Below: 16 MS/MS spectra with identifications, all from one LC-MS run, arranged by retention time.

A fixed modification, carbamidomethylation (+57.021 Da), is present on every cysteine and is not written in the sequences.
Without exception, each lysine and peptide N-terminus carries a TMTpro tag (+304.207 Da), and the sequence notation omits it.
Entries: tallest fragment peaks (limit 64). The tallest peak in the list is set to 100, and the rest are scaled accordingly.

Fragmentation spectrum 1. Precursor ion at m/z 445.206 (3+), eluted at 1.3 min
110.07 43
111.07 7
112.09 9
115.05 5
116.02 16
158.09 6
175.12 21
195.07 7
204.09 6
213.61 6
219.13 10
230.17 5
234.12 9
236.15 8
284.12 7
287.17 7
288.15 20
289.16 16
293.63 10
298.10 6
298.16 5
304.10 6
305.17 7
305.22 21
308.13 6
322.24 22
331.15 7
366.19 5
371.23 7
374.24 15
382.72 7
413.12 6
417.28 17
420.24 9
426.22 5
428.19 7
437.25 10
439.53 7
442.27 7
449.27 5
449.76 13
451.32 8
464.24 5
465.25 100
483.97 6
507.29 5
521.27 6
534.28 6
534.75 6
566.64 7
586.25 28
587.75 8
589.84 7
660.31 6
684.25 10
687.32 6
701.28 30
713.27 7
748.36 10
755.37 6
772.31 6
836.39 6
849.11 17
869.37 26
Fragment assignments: 175.12: y1 +R; 289.16: y2 +N; 426.22: y3 +H; 213.61: y3^2+; 586.25: y4 +C; 293.63: y4^2+; 701.28: y5 +D; 772.31: y6 +A; 869.37: y7 +P; 465.25: b1 +C; 748.36: b4 +PAD; 158.09: y1-17; 684.25: y5-17; 437.25: a1; 439.53: precursor-17^3+; 284.12: internal-PAD; 298.10: internal-CH; 413.12: internal-DCH; 110.07: immonium H; 112.09: immonium R-17
Proposed peptide: CPADCHNR (99%)
Chemical formula: C46[13C]7H85N17[15N]2O17S2 | Share of listed intensity explained: 49% | Protein: Tenascin (TNC, P24821)

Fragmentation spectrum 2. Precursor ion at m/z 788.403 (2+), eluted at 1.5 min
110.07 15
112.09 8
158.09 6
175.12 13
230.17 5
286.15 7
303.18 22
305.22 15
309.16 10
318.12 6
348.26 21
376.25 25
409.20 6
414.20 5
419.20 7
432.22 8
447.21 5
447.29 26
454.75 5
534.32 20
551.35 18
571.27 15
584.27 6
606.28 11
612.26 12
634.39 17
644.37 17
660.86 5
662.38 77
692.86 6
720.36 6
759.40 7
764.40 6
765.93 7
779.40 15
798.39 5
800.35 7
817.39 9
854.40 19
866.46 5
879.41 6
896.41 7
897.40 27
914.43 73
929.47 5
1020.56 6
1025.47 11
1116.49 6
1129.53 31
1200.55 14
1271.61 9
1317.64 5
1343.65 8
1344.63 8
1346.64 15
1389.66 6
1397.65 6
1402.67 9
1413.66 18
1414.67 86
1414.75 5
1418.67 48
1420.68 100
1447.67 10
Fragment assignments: 175.12: y1 +R; 303.18: y3 +AG; 432.22: y4 +E; 606.28: y6 +SS; 817.39: y8 +PN; 409.20: y8^2+; 914.43: y9 +P; 1129.53: y11 +SQ; 1200.55: y12 +A; 376.25: b1 +A; 447.29: b2 +A; 534.32: b3 +S; 662.38: b4 +Q; 158.09: y1-17; 286.15: y3-17; 414.20: y4-18; 800.35: y8-17; 896.41: y9-18; 897.40: y9-17; 1025.47: y10-17; 644.37: b4-18; 348.26: a1; 779.40: precursor-18^2+; 309.16: internal-PPN; 612.26: internal-PPNSSE; 112.09: immonium R-17
Proposed peptide: AASQPPNSSEAGR (99%)
Chemical formula: C58[13C]7H107N19[15N]2O24 | Share of listed intensity explained: 48% | Protein: Ena/VASP-like protein (EVL, Q9UI08)

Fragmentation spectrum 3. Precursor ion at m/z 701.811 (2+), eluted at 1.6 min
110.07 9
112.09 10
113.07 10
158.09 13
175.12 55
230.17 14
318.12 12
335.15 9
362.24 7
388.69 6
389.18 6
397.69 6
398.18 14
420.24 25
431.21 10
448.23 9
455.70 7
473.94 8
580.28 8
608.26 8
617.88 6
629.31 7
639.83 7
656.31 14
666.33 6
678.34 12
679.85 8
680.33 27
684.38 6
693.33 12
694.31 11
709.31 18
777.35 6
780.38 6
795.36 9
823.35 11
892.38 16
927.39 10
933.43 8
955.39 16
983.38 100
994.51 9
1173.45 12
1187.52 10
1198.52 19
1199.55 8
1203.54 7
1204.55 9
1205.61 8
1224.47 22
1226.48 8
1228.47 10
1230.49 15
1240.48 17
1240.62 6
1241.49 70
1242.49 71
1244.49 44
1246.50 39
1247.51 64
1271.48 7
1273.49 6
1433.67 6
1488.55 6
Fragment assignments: 175.12: y1 +R; 335.15: y2 +C; 448.23: y3 +I; 608.26: y4 +C; 709.31: y5 +T; 823.35: y6 +N; 983.38: y7 +C; 420.24: b1 +D; 580.28: b2 +C; 694.31: b3 +N; 795.36: b4 +T; 955.39: b5 +C; 158.09: y1-17; 318.12: y2-17; 431.21: y3-17; 777.35: b4-18; 927.39: a5; 112.09: immonium R-17
Proposed peptide: DCNTCICR (99%)
Chemical formula: C47[13C]7H92N16[15N]2O19S3 | Share of listed intensity explained: 33% | Protein: von Willebrand factor (VWF, P04275)

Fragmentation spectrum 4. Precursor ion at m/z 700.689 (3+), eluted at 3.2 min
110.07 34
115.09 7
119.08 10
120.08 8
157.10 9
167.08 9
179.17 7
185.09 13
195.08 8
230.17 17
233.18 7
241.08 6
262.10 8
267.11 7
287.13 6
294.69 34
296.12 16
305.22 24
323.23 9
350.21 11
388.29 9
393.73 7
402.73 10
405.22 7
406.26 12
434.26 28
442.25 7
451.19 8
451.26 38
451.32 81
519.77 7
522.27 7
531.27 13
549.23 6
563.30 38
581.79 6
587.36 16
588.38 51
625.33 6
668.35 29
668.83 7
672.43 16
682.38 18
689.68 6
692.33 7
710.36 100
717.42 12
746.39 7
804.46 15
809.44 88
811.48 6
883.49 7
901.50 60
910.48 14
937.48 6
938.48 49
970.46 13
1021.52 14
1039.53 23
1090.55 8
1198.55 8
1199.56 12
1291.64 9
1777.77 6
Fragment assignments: 451.32: y1 +K; 588.38: y2 +H; 294.69: y2^2+; 717.42: y3 +E; 804.46: y4 +S; 402.73: y4^2+; 901.50: y5 +P; 451.26: y5^2+; 531.27: y6^2+ +C; 581.79: y7^2+ +T; 434.26: b1 +E; 563.30: b2 +E; 710.36: b3 +F; 809.44: b4 +V; 938.48: b5 +E; 1039.53: b6 +T; 1199.56: b7 +C; 350.21: y3-18^2+; 393.73: y4-18^2+; 883.49: y5-18; 442.25: y5-18^2+; 522.27: y6-18^2+; 1021.52: b6-18; 406.26: a1; 910.48: a5; 157.10: internal-PS-28; 167.08: internal-PS-18; 185.09: internal-PS; 267.11: internal-EH; 451.19: internal-PSEH; 110.07: immonium H; 120.08: immonium F; 305.22: tag ion
Proposed peptide: EEFVETCPSEHK (99%)
Chemical formula: C79[13C]14H144N18[15N]4O30S | Share of listed intensity explained: 74% | Protein: Microtubule-associated protein 2 (MAP2, P11137)

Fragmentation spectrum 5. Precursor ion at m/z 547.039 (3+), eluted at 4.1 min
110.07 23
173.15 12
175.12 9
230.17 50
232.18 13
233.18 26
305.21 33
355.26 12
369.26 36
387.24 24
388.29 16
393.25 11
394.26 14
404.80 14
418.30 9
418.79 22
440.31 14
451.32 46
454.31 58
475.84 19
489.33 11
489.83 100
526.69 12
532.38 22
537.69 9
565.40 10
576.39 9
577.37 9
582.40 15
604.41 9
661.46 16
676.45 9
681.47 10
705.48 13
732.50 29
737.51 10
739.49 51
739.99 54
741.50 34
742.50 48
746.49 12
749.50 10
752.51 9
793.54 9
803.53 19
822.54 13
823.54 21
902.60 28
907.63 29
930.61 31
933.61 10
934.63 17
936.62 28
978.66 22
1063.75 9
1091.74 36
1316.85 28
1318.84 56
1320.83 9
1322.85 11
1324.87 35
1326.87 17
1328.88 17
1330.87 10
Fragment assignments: 451.32: y1 +K; 732.50: y4 +ALP; 803.53: y5 +A; 902.60: y6 +V; 737.51: b1 +K; 369.26: b1^2+; 418.79: b2^2+ +V; 907.63: b3 +A; 454.31: b3^2+; 978.66: b4 +A; 489.83: b4^2+; 1091.74: b5 +L; 1063.75: a5; 305.21: tag ion
Proposed peptide: KVAALPK (99%)
Chemical formula: C58[13C]21H138N12[15N]6O17 | Share of listed intensity explained: 33% | Protein: Ubiquitin-like modifier-activating enzyme 5 (UBA5, Q9GZZ9)

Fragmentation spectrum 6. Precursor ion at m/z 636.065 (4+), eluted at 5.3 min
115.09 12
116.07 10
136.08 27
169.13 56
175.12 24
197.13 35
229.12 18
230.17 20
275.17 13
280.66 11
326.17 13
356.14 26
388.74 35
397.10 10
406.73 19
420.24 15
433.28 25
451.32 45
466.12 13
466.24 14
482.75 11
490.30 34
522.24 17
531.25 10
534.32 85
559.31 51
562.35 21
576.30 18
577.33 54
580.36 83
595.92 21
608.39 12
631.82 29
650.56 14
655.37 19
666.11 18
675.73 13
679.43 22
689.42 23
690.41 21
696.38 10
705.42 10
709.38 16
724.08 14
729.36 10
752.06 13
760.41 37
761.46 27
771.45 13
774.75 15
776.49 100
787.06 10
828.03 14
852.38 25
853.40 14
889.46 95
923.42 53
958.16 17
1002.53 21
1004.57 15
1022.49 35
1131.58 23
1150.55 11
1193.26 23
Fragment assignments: 175.12: y1 +R; 466.24: y3 +YQ; 852.38: y6 +EEQ; 923.42: y7 +A; 1022.49: y8 +V; 1150.55: y9 +Q; 490.30: b2 +NA; 577.33: b3 +S; 690.41: b4 +L; 761.46: b5 +A; 559.31: b3-18; 631.82: precursor-17^4+; 136.08: immonium Y
Proposed peptide: NASLASSNNDLQVAEEQYQR (99%)
Chemical formula: C99[13C]7H170N30[15N]2O40 | Share of listed intensity explained: 25% | Protein: Golgin subfamily A member 3 (GOLGA3, Q08378)

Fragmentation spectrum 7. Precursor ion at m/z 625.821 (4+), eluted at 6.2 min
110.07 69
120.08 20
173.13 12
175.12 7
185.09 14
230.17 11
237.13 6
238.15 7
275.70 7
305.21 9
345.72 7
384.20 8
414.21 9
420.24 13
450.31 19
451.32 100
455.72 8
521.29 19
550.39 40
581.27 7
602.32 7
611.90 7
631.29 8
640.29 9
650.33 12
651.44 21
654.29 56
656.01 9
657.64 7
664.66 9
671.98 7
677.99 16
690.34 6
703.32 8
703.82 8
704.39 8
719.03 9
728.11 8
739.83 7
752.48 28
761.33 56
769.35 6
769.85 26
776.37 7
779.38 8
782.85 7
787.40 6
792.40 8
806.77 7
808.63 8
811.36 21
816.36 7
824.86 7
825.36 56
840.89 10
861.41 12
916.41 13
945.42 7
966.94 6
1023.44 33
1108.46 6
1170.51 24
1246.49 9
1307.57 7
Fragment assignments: 451.32: y1 +K; 550.39: y2 +V; 275.70: y2^2+; 651.44: y3 +T; 752.48: y4 +T; 420.24: b1 +D; 521.29: b2 +T; 650.33: b3 +E; 779.38: b4 +E; 1023.44: b6 +ED; 1170.51: b7 +F; 1307.57: b8 +H; 654.29: b8^2+; 703.82: b9^2+ +V; 761.33: b10^2+ +D; 825.36: b11^2+ +Q; 816.36: b11-18^2+; 916.41: b13-18^2+; 966.94: b14-18^2+; 237.13: internal-HV; 384.20: internal-FHV; 110.07: immonium H; 120.08: immonium F; 305.21: tag ion
Proposed peptide: DTEEEDFHVDQVTTVK (99%)
Chemical formula: C96[13C]14H172N22[15N]4O39 | Share of listed intensity explained: 62% | Protein: Alpha-1-antitrypsin (SERPINA1, P01009)

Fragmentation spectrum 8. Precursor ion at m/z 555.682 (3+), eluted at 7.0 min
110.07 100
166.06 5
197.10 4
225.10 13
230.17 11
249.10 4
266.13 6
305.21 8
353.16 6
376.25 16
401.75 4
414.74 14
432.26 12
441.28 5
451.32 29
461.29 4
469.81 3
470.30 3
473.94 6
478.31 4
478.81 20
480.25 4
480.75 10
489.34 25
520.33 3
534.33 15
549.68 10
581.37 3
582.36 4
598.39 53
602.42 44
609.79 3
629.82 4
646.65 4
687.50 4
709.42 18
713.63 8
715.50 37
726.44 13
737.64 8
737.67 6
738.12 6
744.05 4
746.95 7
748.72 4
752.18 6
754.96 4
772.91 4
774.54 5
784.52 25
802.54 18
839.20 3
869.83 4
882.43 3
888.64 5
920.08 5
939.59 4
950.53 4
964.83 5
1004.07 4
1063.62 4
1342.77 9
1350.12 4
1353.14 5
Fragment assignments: 451.32: y1 +K; 598.39: y2 +F; 726.44: y3 +Q; 432.26: y4^2+ +H; 950.53: y5 +S; 1063.62: y6 +L; 376.25: b1 +A; 489.34: b2 +L; 602.42: b3 +L; 715.50: b4 +L; 802.54: b5 +S; 939.59: b6 +H; 470.30: b6^2+; 534.33: b7^2+ +Q; 581.37: y2-17; 709.42: y3-17; 784.52: b5-18; 461.29: b6-18^2+; 687.50: a4; 774.54: a5; 549.68: precursor-18^3+; 197.10: internal-SH-28; 225.10: internal-SH; 353.16: internal-SHQ; 110.07: immonium H; 305.21: tag ion
Proposed peptide: ALLLSHQFK (99%)
Chemical formula: C66[13C]14H131N15[15N]4O18 | Share of listed intensity explained: 69% | Protein: Transmembrane protein 201 (TMEM201, Q5SNT2)

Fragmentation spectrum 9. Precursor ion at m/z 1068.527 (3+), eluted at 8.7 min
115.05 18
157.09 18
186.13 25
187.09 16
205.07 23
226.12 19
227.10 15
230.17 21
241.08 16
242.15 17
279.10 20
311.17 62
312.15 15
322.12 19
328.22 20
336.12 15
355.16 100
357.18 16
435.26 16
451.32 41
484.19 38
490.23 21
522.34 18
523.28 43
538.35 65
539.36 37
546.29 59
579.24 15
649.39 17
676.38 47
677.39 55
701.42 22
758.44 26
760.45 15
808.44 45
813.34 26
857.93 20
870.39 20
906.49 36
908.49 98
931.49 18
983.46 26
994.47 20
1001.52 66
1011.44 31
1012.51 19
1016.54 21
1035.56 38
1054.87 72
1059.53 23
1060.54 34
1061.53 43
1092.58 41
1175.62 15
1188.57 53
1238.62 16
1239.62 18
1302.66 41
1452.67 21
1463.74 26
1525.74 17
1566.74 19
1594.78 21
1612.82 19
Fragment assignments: 451.32: y1 +K; 538.35: y2 +S; 701.42: y3 +Y; 758.44: y4 +G; 1059.53: y7 +EGD; 1188.57: y8 +E; 676.38: b3 +EEI; 906.49: b5 +MV; 1238.62: b8 +QGM[Oxidation]; 1463.74: b10 +PQ; 1594.78: y12-17; 1016.54: b6-18; 311.17: internal-PVN; 355.16: internal-PQE; 357.18: internal-NIE; 1239.62: b8 13C
Proposed peptide: EEIMVQGM[Oxidation]PQEPVNIEEGDGYSK (90%)
Chemical formula: C125[13C]14H221N29[15N]4O48S2 | Share of listed intensity explained: 30% | Protein: Ankyrin-2 (ANK2, Q01484)

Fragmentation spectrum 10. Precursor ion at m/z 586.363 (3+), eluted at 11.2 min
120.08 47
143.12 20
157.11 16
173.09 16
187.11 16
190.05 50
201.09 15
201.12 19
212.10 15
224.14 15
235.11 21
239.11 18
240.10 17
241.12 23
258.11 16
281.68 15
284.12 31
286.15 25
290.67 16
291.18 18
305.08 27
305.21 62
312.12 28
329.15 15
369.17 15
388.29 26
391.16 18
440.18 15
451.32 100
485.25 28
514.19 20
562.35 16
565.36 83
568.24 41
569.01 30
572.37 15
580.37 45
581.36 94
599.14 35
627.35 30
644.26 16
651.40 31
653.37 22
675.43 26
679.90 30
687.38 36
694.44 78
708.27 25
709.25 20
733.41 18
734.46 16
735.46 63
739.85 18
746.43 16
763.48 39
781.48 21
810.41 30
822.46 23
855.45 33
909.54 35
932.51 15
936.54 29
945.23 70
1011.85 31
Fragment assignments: 451.32: y1 +K; 565.36: y2 +N; 735.46: y4 +GL; 581.36: b2 +YI; 694.44: b3 +I; 909.54: b5 +SQ; 305.21: tag ion
Proposed peptide: YIISQLGLNK (99%)
Chemical formula: C69[13C]14H139N15[15N]4O21 | Share of listed intensity explained: 27% | Protein: Microtubule-associated serine/threonine-protein kinase 4 (MAST4, O15021)

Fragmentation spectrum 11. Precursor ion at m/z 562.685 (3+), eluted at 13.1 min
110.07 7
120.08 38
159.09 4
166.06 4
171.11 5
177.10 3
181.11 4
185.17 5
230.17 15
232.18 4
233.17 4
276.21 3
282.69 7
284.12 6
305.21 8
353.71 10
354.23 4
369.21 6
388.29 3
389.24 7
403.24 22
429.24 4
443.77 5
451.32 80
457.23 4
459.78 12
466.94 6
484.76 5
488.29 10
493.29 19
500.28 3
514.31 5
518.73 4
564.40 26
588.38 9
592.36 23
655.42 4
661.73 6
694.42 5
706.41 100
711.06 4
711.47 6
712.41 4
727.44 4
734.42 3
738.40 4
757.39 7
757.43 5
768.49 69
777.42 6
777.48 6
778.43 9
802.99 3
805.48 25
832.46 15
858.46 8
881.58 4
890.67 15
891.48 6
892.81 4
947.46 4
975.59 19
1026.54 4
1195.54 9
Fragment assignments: 451.32: y1 +K; 564.40: y2 +L; 711.47: y3 +F; 768.49: y4 +G; 881.58: y5 +L; 493.29: b2 +ST; 592.36: b3 +V; 706.41: b4 +N; 805.48: b5 +V; 975.59: b7 +LG; 777.48: a5; 171.11: internal-LG; 120.08: immonium F; 305.21: tag ion
Proposed peptide: STVNVLGFLK (99%)
Chemical formula: C66[13C]14H134N14[15N]4O20 | Share of listed intensity explained: 58% | Protein: Receptor-type tyrosine-protein phosphatase gamma (PTPRG, P23470)

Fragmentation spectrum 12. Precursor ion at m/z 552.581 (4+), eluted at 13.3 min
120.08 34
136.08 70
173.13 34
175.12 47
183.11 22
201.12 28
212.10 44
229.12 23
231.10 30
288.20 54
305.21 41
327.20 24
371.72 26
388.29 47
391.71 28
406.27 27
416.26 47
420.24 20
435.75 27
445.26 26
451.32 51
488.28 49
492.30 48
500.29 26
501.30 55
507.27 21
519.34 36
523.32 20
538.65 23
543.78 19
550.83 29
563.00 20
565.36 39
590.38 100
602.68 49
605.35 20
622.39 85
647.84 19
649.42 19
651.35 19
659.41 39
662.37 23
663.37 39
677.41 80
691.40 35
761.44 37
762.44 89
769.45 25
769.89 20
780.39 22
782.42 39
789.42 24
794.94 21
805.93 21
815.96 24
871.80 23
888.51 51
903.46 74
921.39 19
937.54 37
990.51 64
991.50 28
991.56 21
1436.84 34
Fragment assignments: 451.32: y1 +K; 565.36: y2 +N; 622.39: y3 +G; 782.42: y4 +C; 391.71: y4^2+; 406.27: b1 +T; 519.34: b2 +L; 590.38: b3 +A; 677.41: b4 +S; 888.51: b6 +PN; 605.35: y3-17; 991.56: y6-17; 659.41: b4-18; 649.42: a4; 327.20: internal-NIV; 523.32: internal-PNIVV; 305.21: tag ion
Proposed peptide: TLASPNIVVILCGNK (99%)
Chemical formula: C86[13C]14H173N21[15N]4O27S | Share of listed intensity explained: 31% | Protein: Ras-related protein Rab-4B (RAB4B, P61018)

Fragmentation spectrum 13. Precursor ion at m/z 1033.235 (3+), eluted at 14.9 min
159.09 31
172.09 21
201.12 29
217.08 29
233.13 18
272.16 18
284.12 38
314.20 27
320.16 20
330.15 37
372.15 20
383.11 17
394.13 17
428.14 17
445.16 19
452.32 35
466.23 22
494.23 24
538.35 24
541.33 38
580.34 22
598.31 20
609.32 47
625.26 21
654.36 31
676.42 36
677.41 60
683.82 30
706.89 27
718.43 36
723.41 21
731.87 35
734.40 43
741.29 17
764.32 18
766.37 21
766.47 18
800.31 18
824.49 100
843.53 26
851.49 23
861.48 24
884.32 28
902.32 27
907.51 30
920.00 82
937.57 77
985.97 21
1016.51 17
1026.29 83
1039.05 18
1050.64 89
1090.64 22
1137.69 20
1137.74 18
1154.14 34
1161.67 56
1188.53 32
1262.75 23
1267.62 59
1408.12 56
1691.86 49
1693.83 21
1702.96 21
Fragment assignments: 677.41: y3 +PKE; 1090.64: y7; 1161.67: y8 +A; 1262.75: y9 +T; 824.49: b5; 937.57: b6 +L; 1050.64: b7 +L; 1137.69: b8 +S; 541.33: a2; 272.16: internal-TAV; 314.20: internal-LLS
Proposed peptide: YTIAALLSPYSYSTTAVVTNPKE (90%)
Chemical formula: C130[13C]14H227N27[15N]4O43 | Share of listed intensity explained: 25% | Protein: Transthyretin (TTR, P02766)

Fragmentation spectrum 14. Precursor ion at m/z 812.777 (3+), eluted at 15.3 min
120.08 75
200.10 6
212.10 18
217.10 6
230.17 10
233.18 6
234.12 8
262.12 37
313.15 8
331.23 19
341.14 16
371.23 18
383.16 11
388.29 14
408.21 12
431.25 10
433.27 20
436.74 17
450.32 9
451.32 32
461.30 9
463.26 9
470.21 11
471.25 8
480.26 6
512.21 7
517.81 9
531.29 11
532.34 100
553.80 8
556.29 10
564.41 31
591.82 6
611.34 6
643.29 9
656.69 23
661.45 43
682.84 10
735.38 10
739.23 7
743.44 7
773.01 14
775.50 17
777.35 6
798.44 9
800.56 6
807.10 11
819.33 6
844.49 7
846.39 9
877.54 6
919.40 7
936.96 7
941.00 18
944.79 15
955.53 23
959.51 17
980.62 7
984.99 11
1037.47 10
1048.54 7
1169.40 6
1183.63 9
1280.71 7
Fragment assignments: 451.32: y1 +K; 564.41: y2 +L; 661.45: y3 +P; 331.23: y3^2+; 775.50: y4 +N; 433.27: b1 +Q; 532.34: b2 +V; 743.44: b4 +PN; 959.51: b6 +ES; 807.10: precursor-17^3+; 212.10: internal-PN; 234.12: internal-FN-28; 262.12: internal-FN; 341.14: internal-PNE; 120.08: immonium F
Proposed peptide: QVPNESFFNFFNPLK (99%)
Chemical formula: C104[13C]14H172N22[15N]4O29 | Share of listed intensity explained: 49% | Protein: Nucleosome assembly protein 1-like 4 (NAP1L4, Q99733)

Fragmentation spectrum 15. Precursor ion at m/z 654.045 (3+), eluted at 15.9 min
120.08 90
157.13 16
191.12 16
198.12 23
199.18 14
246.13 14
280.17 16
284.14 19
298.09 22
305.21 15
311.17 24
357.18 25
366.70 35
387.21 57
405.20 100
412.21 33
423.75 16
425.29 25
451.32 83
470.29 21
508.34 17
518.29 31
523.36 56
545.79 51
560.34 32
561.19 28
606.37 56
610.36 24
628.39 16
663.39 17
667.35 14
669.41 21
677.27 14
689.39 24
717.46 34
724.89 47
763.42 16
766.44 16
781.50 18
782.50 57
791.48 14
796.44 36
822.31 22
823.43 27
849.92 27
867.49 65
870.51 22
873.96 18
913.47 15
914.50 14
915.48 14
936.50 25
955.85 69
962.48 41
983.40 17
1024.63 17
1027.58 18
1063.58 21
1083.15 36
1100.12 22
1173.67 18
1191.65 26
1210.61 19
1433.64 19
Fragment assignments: 451.32: y1 +K; 669.41: y3 +AF; 782.50: y4 +L; 1024.63: y6 +LE; 606.37: b3 +MAV; 663.39: b4 +G; 936.50: b6 +CL; 120.08: immonium F; 305.21: tag ion
Proposed peptide: MAVGCLLELAFK (98%)
Chemical formula: C77[13C]14H152N16[15N]4O22S2 | Share of listed intensity explained: 20% | Protein: Histone deacetylase 5 (HDAC5, Q9UQL6)

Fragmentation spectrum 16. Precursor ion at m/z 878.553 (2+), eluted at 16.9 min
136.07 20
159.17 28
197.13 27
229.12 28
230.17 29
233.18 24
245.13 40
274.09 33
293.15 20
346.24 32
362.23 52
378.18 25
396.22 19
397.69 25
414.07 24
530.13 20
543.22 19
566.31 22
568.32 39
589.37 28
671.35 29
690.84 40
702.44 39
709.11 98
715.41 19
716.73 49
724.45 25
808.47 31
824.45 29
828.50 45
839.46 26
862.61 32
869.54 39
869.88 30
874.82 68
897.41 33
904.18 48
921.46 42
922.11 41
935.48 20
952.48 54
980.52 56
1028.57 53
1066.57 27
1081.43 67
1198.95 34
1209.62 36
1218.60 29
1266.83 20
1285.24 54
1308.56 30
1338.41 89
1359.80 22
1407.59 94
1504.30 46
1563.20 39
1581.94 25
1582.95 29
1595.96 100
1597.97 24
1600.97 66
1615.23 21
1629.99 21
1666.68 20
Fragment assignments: 715.41: y6; 828.50: y7 +L; 1266.83: y11; 362.23: b1 +G; 589.37: b3 +QV; 702.44: b4 +L; 869.54: precursor-18^2+
Proposed peptide: GQVLILLVEQALR (90%)
Chemical formula: C74[13C]7H143N19[15N]2O21 | Share of listed intensity explained: 10% | Protein: NBAS subunit of NRZ tethering complex (NBAS, A2RRP1)

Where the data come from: Sampled organism(s): Homo sapiens. Sample conditions: run type: fraction series; material: spinal cord tissue; extract: high-pH reversed-phase peptide fraction; fraction: 43. The protein sample was treated with trypsin for digestion. Fragmentation by HCD; spectra measured on Orbitrap Astral.